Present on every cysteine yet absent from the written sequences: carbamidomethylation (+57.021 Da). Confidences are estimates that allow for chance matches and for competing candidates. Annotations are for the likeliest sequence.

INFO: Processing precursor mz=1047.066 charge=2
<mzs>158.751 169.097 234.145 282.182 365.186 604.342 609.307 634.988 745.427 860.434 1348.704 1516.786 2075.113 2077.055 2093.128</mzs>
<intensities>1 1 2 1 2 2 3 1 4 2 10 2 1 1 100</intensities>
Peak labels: 234.15 (y2); 365.19 (y3); 745.43 (y7); 1348.70 (b13); 1516.79 (b15); 609.31 (b12-H2O++); 2093.13 (parent)
Possible identities:
1. RYAICSALAASALPALVMSK	toss-up

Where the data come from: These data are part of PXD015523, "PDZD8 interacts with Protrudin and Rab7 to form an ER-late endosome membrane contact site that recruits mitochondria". The sample under study is from Homo sapiens. The sample: strain: HCT116; material: cells; treatment: DSP crosslinking; extract: immunoprecipitation, on-bead tryptic digest. The proteins were cleaved with trypsin. The spectra were recorded on Q Exactive Plus. Fragment peaks have been charge-reduced to 1+ wherever their charge could be determined.